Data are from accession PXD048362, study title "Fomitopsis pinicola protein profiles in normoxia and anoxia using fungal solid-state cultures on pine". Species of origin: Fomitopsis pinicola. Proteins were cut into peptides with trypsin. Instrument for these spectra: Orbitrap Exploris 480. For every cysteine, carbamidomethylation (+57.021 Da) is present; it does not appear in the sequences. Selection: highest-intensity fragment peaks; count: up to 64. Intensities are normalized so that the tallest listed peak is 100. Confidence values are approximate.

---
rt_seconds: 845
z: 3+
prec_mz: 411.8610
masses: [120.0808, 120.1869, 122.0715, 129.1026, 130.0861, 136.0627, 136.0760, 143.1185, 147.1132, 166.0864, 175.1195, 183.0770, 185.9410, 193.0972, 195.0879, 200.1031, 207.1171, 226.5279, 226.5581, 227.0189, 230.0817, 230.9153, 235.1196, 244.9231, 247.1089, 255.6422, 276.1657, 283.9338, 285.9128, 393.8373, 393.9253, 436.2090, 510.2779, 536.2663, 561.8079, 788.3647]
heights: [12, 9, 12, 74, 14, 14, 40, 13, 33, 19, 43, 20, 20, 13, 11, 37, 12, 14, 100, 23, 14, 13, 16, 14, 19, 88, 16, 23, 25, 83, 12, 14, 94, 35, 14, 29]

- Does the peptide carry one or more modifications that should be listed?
  Yes. To be listed: oxidation on M4.

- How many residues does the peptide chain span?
  Its length is 10 residues.

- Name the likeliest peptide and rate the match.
  AQVM(+15.99)YDPHTR
ID confidence: confident

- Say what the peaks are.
  m/z 510.2779: y4
m/z 255.6422: y4^2+
m/z 175.1195: y1
m/z 136.0760: Imm-Y
m/z 200.1031: b2
m/z 788.3647: y6
m/z 183.0770: b2-NH3
m/z 276.1657: y2
m/z 207.1171: y3^2+

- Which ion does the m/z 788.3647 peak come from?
  m/z 788.3647 is y6: the last 6 residues (YDPHTR), charge 1+.